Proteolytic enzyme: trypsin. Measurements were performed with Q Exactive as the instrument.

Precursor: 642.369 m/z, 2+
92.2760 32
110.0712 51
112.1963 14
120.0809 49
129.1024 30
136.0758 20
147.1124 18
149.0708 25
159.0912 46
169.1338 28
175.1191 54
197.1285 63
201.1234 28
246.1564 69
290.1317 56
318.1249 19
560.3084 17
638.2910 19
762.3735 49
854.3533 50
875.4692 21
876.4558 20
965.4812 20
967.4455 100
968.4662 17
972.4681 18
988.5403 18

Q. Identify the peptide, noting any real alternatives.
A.
* VPVLISDSGQLR - almost certain

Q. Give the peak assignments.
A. 197.1285 (b2), 175.1191 (y1), 762.3735 (y7), 169.1338 (a2), 988.5403 (y9)

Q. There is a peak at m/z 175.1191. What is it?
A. m/z: 175.1191 | Ion: y1 | Description: the last residue (R), charge 1+